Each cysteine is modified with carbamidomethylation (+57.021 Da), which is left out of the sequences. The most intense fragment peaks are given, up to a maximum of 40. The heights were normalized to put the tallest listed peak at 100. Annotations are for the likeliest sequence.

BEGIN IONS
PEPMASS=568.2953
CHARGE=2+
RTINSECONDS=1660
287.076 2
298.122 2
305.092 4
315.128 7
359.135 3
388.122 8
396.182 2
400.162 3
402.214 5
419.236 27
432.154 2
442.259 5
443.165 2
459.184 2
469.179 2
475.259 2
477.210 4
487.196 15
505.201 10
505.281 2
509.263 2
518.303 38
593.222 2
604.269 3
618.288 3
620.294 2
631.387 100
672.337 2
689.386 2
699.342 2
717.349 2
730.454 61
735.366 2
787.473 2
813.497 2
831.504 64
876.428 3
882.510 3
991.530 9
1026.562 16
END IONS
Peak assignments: b3-H2O = 287.076 | b3 = 305.092 | b4-H2O = 388.122 | y3-NH3 = 402.214 | y3 = 419.236 | a5 = 477.210 | b5-H2O = 487.196 | b5 = 505.201 | y4 = 518.303 | b6 = 618.288 | y5 = 631.387 | b7-H2O = 699.342 | b7 = 717.349 | y6 = 730.454 | y7-H2O = 813.497 | y7 = 831.504 | y8 = 991.530
Candidate: SGCTVIVPFR (confident, 99%)
Molecular formula: C50H82N14O14S
Theoretical neutral mass: 1134.5856 Da
Backbone bonds with an ion: 6 of 9
Species: Periconia digitata
Stretches of unproven order: S1-G2, P8-R10

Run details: The sample originates from Periconia digitata. Conditions of this sample: strain: Y3 (CNCM I-4278); material: mycelium. The sample was digested using trypsin. Measured on timsTOF Pro.